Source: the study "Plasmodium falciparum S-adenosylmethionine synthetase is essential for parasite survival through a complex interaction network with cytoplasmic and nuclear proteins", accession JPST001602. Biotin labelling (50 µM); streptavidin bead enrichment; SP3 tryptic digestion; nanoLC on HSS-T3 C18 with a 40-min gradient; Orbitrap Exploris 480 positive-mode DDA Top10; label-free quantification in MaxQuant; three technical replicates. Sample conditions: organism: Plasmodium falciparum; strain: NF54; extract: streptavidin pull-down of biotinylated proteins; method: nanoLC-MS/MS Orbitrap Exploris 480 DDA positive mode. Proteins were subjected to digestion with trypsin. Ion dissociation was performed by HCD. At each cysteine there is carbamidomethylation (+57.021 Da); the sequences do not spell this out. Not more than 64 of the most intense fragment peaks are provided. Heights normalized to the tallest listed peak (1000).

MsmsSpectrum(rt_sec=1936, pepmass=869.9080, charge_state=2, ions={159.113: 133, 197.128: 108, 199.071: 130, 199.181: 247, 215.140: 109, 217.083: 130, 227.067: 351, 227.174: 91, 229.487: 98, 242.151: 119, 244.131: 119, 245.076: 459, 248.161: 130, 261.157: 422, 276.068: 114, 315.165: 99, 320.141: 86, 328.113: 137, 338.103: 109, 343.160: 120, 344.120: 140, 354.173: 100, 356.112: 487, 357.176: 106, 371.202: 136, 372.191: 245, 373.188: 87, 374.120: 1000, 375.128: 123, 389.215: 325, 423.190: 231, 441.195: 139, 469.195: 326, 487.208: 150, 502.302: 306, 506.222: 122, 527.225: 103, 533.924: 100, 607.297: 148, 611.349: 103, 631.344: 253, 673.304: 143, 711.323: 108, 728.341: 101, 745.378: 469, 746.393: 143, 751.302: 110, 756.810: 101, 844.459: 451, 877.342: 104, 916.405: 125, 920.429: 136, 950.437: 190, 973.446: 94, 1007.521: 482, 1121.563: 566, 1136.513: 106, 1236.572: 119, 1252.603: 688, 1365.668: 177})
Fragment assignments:
a2 217.08
b2-H2O 227.07
internal IQ 242.15
y2-NH3 244.13
b2 245.08
y2 261.16
internal VNE 343.16
b3-H2O 356.11
internal NEI 357.18
y3-NH3 372.19
b3 374.12
y3 389.22
b4-H2O 469.20
b4 487.21
y4 502.30
y5 631.34
y6 745.38
y7 844.46
b7-H2O 877.34
y8 1007.52
y9 1121.56
y10 1252.60
y11 1365.67
Sequence: EDEIMNYVNEIQNK
Confidence: secure, 99%
Also possible: none
Mods: none
Elemental formula: C73H115N19O28S
Monoisotopic mass: 1737.7880 Da
Error: +7.7 ppm
Bonds covered: 11 of 13
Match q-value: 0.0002
Stretches of unproven order: E1-D2, N13-K14